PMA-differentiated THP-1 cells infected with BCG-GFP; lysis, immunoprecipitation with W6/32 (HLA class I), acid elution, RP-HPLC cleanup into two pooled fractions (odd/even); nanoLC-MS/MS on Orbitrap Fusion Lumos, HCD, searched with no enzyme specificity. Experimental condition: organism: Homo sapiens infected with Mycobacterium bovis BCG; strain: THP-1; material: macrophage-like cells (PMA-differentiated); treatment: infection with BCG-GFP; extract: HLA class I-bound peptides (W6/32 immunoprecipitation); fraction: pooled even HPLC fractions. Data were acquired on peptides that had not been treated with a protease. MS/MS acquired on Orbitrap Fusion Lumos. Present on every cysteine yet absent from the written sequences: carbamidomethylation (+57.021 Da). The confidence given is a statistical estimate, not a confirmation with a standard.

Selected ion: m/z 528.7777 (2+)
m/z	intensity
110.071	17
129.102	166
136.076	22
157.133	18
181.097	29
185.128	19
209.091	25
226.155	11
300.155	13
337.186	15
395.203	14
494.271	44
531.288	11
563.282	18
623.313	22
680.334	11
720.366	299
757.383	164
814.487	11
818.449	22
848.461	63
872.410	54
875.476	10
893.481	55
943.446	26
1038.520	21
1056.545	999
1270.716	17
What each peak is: immonium Y at 136.076, a2 at 181.097, b2 at 209.091, b3 at 337.186, y3 at 395.203, y4 at 494.271, b5 at 563.282, y5 at 623.313, y6 at 720.366, b7 at 818.449, y7 at 848.461, b8 at 875.476, precursor at 1056.545
Plausible peptides:
- (pyro)-QPKPEVRGY - 99%
Calculated monoisotopic mass: 1055.5400 Da
Precursor error: +0.8 ppm
Matched intensity: 72%
Observed mass: 1055.541 Da